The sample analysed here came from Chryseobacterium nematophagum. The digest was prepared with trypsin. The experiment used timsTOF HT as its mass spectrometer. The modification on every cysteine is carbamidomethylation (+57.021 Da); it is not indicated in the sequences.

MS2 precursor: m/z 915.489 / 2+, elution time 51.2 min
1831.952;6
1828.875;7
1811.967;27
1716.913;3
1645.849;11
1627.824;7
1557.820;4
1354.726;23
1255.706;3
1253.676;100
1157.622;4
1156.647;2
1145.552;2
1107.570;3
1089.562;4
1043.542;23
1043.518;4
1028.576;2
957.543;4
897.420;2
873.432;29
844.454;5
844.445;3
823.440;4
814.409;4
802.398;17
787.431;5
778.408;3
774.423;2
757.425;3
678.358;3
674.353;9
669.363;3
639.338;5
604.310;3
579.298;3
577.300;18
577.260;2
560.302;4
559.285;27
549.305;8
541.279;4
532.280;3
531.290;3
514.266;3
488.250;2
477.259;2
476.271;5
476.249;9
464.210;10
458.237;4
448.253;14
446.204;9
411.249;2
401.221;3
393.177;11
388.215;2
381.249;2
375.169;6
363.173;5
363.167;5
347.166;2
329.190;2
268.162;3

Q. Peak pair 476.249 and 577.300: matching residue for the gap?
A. Peak-to-peak difference 101.051; matches threonine (T), residue mass 101.048.

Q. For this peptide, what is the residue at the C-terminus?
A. Lysine, i.e. K.

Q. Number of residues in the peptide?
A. The peptide is 17 residues long.

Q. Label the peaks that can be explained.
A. {"1253.68": "y11", "873.43": "y7", "559.29": "b6-H2O", "1354.73": "b13", "1043.54": "y9", "577.30": "b6", "802.40": "y6", "448.25": "a5", "393.18": "int(SGFT)", "1645.85": "y15", "674.35": "b7", "476.25": "b5", "549.31": "a6", "1627.82": "y15-H2O", "639.34": "y5", "787.43": "b8", "363.17": "int(ASGF)", "476.27": "y4", "844.45": "b9", "814.41": "y15-H2O++", "458.24": "b5-H2O", "823.44": "y15++", "957.54": "b10", "1716.91": "y16", "669.36": "y12-NH3++", "381.25": "int(PLGI)", "1156.65": "y10", "1028.58": "b11"}

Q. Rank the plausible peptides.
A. IASGFTPLGIAYYETVK (99%)

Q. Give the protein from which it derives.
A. GLPGLI family protein (D1632_01950, A0A3M7LDD4), residues 117 to 133.

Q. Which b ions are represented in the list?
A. b5, b6, b7, b8, b9, b10, b11 and b13.